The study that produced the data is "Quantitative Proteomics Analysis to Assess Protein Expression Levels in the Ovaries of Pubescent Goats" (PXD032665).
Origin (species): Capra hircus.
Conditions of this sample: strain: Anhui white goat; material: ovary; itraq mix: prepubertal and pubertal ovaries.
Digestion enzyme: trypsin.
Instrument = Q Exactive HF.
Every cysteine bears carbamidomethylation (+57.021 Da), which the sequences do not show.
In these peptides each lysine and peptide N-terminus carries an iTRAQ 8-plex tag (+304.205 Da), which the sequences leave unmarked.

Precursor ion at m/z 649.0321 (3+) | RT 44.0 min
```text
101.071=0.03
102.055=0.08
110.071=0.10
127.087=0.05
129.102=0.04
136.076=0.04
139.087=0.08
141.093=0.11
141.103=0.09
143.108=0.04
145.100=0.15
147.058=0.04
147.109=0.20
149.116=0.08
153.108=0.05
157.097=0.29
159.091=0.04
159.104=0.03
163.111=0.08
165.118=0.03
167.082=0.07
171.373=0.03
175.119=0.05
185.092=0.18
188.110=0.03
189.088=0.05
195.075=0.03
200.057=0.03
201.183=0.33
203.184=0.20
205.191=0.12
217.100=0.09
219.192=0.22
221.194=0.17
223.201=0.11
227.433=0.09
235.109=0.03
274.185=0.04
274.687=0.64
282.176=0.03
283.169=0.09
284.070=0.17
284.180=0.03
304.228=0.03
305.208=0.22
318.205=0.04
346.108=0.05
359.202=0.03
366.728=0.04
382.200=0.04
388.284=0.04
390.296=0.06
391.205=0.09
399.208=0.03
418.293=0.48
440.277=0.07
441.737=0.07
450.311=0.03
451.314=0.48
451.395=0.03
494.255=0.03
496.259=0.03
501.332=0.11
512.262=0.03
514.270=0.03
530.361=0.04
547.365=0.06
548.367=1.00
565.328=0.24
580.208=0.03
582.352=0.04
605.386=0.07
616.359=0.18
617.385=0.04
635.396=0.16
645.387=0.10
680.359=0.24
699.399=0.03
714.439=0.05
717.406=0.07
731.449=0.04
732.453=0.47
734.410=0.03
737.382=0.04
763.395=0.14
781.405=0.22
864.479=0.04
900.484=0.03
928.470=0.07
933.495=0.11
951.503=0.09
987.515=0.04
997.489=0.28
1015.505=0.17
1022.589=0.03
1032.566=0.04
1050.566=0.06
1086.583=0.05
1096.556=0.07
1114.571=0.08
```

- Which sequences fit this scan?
    IM(+15.99)N(+0.98)TFSVVPSPK | 99%

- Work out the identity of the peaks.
  * 157.097 = int. PS-CO
* 167.082 = int. PS-H2O
* 185.092 = int. PS
* 235.109 = int. FS
* 274.687 = y2^2+
* 305.208 = cleaved tag
* 318.205 = y3^2+
* 366.728 = y4^2+
* 390.296 = a1
* 418.293 = b1
* 451.314 = y1
* 501.332 = b2-CH4SO
* 530.361 = y2-H2O
* 548.367 = y2
* 565.328 = b2
* 616.359 = b3-CH4SO
* 617.385 = y3-H2O
* 635.396 = y3
* 680.359 = b3
* 714.439 = y4-H2O
* 717.406 = b4-CH4SO
* 732.453 = y4
* 763.395 = b4-H2O
* 781.405 = b4
* 928.470 = b5
* 951.503 = b6-CH4SO
* 997.489 = b6-H2O
* 1015.505 = b6
* 1050.566 = b7-CH4SO
* 1096.556 = b7-H2O
* 1114.571 = b7

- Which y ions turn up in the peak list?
  y1, y2, y3 and y4.

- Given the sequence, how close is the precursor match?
  theoretical_mz=649.0357; error=-5.5 ppm.

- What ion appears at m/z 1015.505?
  Assignment for m/z 1015.505: b6, i.e. the first 6 residues (IMNTFS), charge 1+.

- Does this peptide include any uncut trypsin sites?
  None were missed.